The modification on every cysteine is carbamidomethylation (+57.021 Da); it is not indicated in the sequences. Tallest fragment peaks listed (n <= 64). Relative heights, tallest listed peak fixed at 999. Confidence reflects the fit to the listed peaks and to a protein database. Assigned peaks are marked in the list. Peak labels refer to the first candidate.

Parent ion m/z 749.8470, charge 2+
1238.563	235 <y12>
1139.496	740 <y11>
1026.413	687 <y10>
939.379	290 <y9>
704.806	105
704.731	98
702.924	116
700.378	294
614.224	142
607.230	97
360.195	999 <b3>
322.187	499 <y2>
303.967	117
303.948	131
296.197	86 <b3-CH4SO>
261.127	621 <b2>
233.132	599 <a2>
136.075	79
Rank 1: M[Oxidation]LVISGGDGSEDFR
Estimated probability: 0.90
Molecular formula: C62H99N17O24S
Calculated mass: 1497.6770 Da
Intensity explained: 80%
Bond coverage: 5 of 13
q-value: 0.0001
Neutral mass: 1497.679 Da

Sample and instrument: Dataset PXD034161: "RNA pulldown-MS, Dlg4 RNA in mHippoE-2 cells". Origin (species): Mus musculus. Experimental condition: strain: mHippoE-2; material: hippocampal cell line lysate; extract: RNA pulldown, streptavidin-agarose, biotin elution. The digest was prepared with trypsin. Acquisition instrument: Q Exactive HF.